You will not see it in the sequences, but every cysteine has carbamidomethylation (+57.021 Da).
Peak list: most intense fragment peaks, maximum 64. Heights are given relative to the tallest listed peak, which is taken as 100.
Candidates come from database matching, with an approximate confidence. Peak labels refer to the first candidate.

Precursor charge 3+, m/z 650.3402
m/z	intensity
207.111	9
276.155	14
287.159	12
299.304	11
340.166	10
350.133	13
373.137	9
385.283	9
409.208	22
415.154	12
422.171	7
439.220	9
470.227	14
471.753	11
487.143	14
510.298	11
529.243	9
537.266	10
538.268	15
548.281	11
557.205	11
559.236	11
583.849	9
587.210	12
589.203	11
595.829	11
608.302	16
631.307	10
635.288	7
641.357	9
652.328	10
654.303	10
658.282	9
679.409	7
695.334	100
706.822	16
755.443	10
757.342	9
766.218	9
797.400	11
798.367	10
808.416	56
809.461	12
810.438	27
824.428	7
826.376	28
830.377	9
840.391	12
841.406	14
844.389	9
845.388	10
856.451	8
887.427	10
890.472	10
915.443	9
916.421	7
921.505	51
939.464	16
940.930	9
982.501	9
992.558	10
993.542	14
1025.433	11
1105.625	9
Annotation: 409.21 = y3 +FDK; 537.27 = y4 +Q; 608.30 = y5 +A; 695.33 = y6 +S; 808.42 = y7 +L; 921.51 = y8 +L; 1105.63 = y10 +IA; 529.24 = b4; 658.28 = b5 +E; 757.34 = b6 +V; 844.39 = b7 +S; 826.38 = b7-H2O; 939.46 = b8-H2O; 373.14 = DQE internal; 845.39 = b7 iso1
Call: VWDQEVSIALLSAQFDK
Probability: 99%
Could also be: -
Modifications: none
Calculated monoisotopic mass: 1947.9942 Da
Matched intensity: 40%
Backbone bonds with an ion: 10 of 16
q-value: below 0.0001
Precursor neutral mass: 1947.999 Da

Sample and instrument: The sample originates from Flavobacterium johnsoniae. Recorded for this sample: medium: CYE medium. Enzymatic digestion was performed using trypsin. The instrument in this experiment was timsTOF Pro.